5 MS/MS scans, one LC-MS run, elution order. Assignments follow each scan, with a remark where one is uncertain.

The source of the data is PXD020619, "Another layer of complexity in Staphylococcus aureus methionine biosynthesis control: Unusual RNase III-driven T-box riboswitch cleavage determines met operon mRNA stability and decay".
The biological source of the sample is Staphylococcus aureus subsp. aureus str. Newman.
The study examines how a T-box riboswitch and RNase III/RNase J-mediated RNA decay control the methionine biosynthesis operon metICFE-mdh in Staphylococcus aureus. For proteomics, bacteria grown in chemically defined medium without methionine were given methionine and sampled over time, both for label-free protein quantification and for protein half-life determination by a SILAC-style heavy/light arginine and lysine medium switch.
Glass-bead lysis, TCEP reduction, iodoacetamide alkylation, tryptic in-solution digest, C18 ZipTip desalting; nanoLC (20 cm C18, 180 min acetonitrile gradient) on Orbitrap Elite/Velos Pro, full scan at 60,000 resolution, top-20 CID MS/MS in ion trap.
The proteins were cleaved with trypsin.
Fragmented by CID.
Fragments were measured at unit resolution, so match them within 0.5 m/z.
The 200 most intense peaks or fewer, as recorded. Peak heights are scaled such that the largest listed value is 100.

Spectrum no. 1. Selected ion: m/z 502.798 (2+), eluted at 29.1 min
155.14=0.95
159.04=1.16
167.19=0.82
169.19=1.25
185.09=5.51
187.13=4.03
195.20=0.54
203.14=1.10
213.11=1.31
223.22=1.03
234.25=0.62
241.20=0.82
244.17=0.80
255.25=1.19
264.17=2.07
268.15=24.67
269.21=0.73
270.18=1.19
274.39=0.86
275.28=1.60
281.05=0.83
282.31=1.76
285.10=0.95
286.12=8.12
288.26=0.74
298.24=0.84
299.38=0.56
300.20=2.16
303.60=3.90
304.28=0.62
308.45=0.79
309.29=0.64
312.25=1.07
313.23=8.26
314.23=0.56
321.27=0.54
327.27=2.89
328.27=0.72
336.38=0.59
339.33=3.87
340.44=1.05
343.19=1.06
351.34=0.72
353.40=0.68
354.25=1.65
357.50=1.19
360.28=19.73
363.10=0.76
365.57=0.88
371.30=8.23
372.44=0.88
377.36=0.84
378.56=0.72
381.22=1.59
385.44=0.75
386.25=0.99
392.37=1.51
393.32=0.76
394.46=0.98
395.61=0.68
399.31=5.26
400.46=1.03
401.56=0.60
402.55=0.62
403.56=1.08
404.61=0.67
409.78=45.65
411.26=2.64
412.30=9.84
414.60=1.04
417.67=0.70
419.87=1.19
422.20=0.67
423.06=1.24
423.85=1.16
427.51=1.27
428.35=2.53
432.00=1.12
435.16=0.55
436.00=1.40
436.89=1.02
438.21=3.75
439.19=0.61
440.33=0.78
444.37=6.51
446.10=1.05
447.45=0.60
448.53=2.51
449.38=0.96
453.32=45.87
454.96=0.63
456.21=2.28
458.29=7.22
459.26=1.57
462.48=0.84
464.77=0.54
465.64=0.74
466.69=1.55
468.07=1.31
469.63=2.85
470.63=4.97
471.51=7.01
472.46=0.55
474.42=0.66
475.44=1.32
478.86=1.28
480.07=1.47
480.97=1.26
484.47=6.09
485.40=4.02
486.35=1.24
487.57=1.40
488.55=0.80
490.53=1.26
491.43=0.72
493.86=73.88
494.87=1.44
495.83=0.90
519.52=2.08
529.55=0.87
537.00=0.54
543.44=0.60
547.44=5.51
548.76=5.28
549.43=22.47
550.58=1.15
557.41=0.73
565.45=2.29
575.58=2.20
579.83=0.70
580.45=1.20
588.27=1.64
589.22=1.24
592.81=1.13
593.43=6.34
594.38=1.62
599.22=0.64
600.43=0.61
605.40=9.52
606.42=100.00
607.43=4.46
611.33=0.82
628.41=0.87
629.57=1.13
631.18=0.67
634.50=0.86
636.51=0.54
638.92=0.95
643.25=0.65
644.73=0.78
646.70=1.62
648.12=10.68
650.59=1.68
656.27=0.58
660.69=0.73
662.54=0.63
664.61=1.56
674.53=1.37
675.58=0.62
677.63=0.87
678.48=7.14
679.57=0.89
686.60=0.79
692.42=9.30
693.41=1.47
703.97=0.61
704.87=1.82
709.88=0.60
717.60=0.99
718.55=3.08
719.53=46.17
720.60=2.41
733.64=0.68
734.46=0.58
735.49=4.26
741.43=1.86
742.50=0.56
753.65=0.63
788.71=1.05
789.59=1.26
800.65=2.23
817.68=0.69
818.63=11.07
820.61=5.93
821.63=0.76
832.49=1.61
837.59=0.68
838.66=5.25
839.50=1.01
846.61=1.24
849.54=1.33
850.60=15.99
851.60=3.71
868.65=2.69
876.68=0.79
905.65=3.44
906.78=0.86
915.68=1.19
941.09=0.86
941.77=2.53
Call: VSVLGHVQR(+10)
Match probability: 99%
Formula: C37[13C]6H75N11[15N]4O12
Ions assigned:
| m/z | ion |
|---|---|
| 606.42 | y_5+ |
| 493.86 | precursor-H2O++ |
| 719.53 | y_6+ |
| 453.32 | y_8++ |
| 409.78 | y_7++ |
| 268.15 | b_3-H2O+ |
| 549.43 | y_4+ |
| 360.28 | y_6++ |
| 818.63 | y_7+ |
| 412.30 | y_3+ |
| 692.42 | b_7+ |
| 313.23 | y_2+ |
| 371.30 | a_4+ |
| 286.12 | b_3+ |
| 593.43 | b_6+ |
| 820.61 | b_8+ |
| 185.09 | y_1+ |
| 399.31 | b_4+ |
| 607.43 | y_5+ iso1 |
| 187.13 | b_2+ |
| 905.65 | y_8+ |
| 428.35 | a_5+ |
| 720.60 | y_6+ iso1 |
| 565.45 | a_6+ |
| 456.21 | b_5+ |
| 594.38 | b_6+ iso1 |
| 693.41 | b_7+ iso1 |
| 550.58 | y_4+ iso1 |
| 400.46 | b_4+ iso1 |
| 906.78 | y_8+ iso1 |
| 821.63 | b_8+ iso1 |

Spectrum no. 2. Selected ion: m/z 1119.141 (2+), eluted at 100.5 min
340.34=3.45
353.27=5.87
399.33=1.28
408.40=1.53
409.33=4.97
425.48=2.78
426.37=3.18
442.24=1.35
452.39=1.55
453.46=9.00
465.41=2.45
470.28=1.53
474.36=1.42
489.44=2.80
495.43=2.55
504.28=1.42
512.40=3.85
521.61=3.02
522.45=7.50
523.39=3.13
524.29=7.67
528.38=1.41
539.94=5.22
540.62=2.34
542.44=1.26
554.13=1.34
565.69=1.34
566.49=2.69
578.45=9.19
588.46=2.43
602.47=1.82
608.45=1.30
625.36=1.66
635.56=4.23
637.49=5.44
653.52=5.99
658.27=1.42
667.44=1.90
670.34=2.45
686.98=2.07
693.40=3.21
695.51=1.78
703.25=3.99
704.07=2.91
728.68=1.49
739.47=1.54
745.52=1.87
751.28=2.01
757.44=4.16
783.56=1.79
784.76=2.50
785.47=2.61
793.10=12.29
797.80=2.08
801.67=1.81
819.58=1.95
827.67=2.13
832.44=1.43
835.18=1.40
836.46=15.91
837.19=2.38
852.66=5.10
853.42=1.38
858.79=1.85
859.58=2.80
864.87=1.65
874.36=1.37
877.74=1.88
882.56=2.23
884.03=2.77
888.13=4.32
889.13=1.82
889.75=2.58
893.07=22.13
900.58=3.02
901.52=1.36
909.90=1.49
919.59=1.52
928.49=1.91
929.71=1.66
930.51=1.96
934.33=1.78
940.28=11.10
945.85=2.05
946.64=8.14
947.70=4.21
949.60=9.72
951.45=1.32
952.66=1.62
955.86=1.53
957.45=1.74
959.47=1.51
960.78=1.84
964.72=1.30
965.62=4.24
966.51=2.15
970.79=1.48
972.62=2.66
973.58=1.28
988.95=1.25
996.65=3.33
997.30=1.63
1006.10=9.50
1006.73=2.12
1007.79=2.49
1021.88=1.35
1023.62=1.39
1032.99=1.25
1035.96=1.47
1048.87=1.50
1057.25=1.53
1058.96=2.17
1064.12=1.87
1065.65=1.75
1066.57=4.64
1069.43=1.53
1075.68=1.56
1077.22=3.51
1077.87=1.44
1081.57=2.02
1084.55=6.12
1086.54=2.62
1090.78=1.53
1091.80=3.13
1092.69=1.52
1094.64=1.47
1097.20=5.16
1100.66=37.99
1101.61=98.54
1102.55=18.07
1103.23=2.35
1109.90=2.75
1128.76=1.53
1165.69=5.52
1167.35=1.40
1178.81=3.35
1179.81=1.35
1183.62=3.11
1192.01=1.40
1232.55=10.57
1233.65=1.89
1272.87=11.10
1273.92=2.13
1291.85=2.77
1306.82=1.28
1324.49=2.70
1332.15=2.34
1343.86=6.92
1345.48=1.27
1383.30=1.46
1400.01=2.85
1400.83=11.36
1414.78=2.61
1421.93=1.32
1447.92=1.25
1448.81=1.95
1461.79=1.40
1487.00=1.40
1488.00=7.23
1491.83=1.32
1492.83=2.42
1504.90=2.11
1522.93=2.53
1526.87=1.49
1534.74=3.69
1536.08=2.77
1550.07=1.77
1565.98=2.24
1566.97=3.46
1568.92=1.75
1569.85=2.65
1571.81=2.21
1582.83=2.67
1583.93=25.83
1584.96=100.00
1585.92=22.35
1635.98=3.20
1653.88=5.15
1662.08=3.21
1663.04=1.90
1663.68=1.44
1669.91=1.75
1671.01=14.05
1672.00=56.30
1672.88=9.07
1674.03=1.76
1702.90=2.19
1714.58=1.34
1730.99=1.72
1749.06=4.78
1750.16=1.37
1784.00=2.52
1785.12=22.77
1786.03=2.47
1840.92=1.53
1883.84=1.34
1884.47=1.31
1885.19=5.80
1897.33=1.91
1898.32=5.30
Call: LLIILSPSGAYYGGETLK(+8)PTK(+8)
Match probability: 99%
Formula: C92[13C]12H169N19[15N]4O30
Ions assigned:
| m/z | ion |
|---|---|
| 1584.96 | y_15+ |
| 1672.00 | y_16+ |
| 1785.12 | y_17+ |
| 1585.92 | y_15+ iso1 |
| 893.07 | y_17++ |
| 836.46 | y_16++ |
| 793.10 | y_15++ |
| 1400.83 | y_13+ |
| 1272.87 | y_11+ |
| 949.60 | y_18++ |
| 1006.10 | y_19++ |
| 1672.88 | y_16+ iso1 |
| 453.46 | b_4+ |
| 946.64 | y_9+ |
| 1488.00 | y_14+ |
| 1343.86 | y_12+ |
| 653.52 | b_6+ |
| 353.27 | y_3+ |
| 1885.19 | b_18+ |
| 1653.88 | y_16-H2O+ |
| 1749.06 | b_17+ |
| 635.56 | b_6-H2O+ |
| 1566.97 | y_15-H2O+ |
| 340.34 | b_3+ |
| 1635.98 | b_16+ |
| 1091.80 | y_10-H2O+ |
| 489.44 | y_4+ |
| 425.48 | a_4+ |
| 1291.85 | b_12+ |
| 566.49 | b_5+ |
| 889.75 | y_8+ |
| 1786.03 | y_17+ iso1 |
| 1750.16 | b_17+ iso1 |

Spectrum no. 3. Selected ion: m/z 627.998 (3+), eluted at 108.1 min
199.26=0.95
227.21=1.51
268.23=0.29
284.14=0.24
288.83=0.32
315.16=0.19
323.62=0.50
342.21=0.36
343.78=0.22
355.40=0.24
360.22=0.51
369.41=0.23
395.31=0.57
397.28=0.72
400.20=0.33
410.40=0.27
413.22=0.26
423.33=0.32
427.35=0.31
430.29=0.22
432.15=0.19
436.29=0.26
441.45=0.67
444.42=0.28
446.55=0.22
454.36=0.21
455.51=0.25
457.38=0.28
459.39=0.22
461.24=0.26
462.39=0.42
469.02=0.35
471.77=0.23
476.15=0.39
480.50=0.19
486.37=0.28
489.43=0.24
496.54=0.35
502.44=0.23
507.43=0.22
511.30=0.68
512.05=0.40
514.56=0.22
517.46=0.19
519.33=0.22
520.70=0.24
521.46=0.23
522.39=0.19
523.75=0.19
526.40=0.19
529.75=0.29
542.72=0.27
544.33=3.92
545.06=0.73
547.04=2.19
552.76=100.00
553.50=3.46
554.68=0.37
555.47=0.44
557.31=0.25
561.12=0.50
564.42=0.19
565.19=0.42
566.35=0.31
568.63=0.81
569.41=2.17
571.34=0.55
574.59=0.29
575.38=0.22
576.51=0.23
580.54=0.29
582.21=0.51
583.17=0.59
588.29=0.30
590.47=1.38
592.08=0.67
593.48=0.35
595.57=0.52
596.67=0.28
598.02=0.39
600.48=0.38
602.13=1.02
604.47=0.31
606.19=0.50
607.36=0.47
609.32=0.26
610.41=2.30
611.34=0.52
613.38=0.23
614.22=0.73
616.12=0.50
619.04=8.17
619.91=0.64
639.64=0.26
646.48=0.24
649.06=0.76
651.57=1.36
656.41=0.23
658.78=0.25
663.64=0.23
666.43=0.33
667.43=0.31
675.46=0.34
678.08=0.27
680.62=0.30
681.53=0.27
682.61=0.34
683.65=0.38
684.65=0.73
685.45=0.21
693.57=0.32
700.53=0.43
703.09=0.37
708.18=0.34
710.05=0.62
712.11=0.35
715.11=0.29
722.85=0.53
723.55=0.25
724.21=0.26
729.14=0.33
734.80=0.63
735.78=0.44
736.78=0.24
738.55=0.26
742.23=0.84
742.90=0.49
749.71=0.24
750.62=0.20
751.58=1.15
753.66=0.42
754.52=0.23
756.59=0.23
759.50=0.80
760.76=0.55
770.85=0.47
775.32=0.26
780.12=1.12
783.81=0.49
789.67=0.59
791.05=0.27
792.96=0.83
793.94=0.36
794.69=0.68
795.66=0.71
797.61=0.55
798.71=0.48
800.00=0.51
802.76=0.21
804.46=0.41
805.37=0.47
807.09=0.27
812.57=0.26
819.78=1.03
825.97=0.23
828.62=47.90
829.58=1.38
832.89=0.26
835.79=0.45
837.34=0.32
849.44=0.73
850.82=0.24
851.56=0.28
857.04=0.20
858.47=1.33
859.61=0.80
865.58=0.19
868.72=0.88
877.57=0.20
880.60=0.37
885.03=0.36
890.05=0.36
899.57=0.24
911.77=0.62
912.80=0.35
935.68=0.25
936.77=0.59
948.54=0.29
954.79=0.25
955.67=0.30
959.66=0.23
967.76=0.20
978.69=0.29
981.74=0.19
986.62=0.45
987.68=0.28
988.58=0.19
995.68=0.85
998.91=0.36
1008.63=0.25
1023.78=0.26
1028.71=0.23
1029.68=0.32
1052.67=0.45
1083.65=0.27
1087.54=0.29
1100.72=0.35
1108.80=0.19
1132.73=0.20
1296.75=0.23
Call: MQHFTGSK(+8)EHNIR(+10)IR(+10)
Match probability: 25%
Ions assigned:
| m/z | ion |
|---|---|
| 828.62 | y_6+ |
| 619.04 | y_10++ |
| 544.33 | b_4+ |
| 610.41 | y_10-H2O++ |
| 547.04 | y_8++ |
| 829.58 | y_6+ iso1 |

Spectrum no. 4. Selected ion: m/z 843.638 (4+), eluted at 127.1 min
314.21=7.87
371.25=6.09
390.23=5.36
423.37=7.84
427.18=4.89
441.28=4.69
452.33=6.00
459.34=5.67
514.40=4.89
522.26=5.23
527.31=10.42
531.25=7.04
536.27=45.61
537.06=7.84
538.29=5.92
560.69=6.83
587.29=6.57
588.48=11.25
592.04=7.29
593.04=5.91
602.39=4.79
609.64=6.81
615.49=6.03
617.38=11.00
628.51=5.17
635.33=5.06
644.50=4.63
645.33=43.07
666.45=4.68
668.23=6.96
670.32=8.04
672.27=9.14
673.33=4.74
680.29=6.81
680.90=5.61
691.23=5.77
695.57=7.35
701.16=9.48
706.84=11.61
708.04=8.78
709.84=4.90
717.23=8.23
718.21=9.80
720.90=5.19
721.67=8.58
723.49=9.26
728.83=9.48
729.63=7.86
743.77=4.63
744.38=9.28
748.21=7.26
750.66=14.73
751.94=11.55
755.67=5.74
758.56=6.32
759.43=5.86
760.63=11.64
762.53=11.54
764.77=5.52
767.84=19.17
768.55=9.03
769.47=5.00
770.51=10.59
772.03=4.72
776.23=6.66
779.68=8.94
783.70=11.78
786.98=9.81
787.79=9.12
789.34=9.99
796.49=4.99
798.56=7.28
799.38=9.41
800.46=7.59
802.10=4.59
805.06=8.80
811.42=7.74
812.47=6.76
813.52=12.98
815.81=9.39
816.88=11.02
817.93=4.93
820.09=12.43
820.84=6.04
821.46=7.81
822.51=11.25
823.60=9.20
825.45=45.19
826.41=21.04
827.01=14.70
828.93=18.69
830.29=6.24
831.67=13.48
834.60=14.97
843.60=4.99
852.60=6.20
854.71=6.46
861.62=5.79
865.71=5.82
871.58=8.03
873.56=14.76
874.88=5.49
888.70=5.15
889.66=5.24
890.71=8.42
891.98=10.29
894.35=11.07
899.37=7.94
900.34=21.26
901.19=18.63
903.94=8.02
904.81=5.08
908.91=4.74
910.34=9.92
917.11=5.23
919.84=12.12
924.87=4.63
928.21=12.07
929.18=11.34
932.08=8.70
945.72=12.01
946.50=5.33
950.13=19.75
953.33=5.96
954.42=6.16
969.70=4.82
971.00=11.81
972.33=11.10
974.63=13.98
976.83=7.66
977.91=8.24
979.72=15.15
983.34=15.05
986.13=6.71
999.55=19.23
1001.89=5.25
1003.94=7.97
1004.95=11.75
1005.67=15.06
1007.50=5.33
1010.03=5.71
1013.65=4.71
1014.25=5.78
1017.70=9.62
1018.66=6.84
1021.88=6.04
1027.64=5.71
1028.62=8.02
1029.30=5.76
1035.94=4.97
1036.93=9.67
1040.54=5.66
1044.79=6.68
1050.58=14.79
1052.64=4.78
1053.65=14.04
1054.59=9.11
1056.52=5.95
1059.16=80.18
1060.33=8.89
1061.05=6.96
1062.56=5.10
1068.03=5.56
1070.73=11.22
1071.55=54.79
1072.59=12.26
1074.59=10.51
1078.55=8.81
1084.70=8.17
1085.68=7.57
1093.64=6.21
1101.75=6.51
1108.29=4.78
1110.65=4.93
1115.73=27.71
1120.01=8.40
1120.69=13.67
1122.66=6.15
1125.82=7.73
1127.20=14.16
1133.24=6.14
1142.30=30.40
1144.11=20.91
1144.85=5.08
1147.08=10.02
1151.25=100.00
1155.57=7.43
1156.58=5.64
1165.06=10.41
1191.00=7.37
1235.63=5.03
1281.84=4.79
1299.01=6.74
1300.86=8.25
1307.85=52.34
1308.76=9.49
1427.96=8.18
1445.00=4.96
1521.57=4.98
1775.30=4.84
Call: LDEK(+8)GEPTLELNDDGGYFDLAPTDLGENC(cam)R(+10)
Match probability: 90%
Formula: C130[13C]12H217N31[15N]6O55S
Ions assigned:
| m/z | ion |
|---|---|
| 1151.25 | b_21++ |
| 1059.16 | b_19++ |
| 1071.55 | y_9+ |
| 1307.85 | b_24++ |
| 536.27 | y_9++ |
| 645.33 | y_5+ |
| 1142.30 | y_10+ or b_21-H2O++ |
| 1115.73 | b_20++ |
| 873.56 | y_7+ |
| 974.63 | y_8+ or b_9-NH3+ |
| 1120.69 | b_10+ |
| 1072.59 | y_9+ iso1 |
| 928.21 | b_17++ |
| 588.48 | y_4+ |
| 617.38 | b_11++ |
| 680.29 | b_6+ |
| 459.34 | y_3+ |

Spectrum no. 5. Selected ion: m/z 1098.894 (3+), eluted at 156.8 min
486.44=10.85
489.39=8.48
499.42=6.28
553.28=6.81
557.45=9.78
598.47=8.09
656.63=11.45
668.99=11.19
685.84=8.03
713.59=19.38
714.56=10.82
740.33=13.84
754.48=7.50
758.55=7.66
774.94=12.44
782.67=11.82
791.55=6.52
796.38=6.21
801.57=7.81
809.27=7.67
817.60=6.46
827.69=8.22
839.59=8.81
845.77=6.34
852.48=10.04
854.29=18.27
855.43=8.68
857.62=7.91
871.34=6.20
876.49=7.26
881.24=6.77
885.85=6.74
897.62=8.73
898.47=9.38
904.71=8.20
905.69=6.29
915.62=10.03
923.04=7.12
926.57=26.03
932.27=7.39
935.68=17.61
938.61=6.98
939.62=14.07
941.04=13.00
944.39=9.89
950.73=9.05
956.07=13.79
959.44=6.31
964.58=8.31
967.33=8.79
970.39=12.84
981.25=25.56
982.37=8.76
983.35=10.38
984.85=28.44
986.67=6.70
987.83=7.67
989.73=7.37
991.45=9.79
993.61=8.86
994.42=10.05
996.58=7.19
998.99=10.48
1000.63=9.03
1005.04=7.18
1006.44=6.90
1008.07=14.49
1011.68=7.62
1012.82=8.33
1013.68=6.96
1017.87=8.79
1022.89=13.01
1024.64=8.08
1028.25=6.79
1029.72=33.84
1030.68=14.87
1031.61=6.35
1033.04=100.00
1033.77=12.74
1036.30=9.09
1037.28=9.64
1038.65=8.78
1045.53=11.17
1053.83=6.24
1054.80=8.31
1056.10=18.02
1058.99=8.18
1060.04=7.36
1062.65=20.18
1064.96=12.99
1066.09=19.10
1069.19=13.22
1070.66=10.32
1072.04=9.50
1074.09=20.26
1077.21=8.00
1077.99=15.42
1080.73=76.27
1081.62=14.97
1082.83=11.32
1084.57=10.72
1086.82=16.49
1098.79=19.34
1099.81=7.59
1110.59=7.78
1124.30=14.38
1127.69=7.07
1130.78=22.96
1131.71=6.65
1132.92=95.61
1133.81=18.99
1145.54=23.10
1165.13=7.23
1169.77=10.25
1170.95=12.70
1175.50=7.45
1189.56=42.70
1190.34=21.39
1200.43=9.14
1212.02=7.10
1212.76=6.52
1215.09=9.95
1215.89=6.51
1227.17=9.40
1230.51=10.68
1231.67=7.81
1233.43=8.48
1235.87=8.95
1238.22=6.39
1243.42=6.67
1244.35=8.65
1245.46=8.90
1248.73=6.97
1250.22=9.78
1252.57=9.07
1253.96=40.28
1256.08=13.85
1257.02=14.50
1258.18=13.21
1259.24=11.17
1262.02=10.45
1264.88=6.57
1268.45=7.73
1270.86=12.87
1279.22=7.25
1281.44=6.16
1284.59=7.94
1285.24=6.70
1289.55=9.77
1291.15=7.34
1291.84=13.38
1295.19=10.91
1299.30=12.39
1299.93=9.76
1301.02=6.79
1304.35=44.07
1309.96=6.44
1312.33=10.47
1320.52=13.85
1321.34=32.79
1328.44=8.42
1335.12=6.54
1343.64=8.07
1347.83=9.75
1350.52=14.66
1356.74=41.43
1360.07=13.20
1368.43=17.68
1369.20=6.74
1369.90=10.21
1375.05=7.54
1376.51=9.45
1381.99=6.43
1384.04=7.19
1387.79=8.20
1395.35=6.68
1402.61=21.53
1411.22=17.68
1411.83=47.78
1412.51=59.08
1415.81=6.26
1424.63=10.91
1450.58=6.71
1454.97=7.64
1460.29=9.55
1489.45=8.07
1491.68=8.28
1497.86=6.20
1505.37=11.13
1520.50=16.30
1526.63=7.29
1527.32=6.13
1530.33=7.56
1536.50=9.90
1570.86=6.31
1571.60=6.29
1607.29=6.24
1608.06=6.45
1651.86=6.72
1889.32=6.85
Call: ELSGPVATSYTVEGNLLGHISIASDEVVEAAR(+10)
Match probability: 70%
Ions assigned:
| m/z | ion |
|---|---|
| 1356.74 | y_26++ |
| 1321.34 | y_25++ or b_26++ |
| 981.25 | y_19++ |
| 1145.54 | y_22++ |
| 1520.50 | b_30++ |
| 1270.86 | y_24++ |
| 1045.53 | y_20++ |
| 1169.77 | y_11+ |
| 1369.90 | y_13+ |
| 1227.17 | y_23++ |
| 898.47 | y_8+ |
| 1454.97 | y_28++ |